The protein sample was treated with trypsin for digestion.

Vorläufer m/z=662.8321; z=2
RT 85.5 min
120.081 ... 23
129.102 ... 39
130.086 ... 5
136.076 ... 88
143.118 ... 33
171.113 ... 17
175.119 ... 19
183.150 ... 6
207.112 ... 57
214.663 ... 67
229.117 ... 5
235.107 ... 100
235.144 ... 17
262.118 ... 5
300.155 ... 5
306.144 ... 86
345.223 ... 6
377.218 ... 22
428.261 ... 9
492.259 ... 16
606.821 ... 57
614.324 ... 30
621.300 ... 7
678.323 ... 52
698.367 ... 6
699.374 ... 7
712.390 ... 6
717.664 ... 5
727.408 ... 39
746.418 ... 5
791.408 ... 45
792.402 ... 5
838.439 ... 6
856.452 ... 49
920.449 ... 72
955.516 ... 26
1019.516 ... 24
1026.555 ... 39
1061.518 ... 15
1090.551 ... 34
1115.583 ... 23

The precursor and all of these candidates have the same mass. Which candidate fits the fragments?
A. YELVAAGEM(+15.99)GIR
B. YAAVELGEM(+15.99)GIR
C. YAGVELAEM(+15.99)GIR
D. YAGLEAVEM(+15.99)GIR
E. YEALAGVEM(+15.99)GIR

YAAVELGEM(+15.99)GIR (B). Tally of matched b and y ions: 5 for A, 11 for B, 6 for C, 8 for D and 4 for E.

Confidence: almost certain, 99%
Fragment assignments: {"136.076": "immonium Y", "143.118": "internal-AV-CO", "171.113": "internal-AV", "175.119": "y1+", "207.112": "a2+", "229.117": "internal-VE", "235.107": "b2+", "300.155": "internal-AVE", "306.144": "b3+", "345.223": "y3+", "428.261": "y4-CH4SO+", "492.259": "y4+", "614.324": "y6-CH4SO+", "621.300": "y5+", "678.323": "y6+", "727.408": "y7-CH4SO+", "791.408": "y7+", "856.452": "y8-CH4SO+", "920.449": "y8+", "955.516": "y9-CH4SO+", "1019.516": "y9+", "1026.555": "y10-CH4SO+", "1090.551": "y10+"}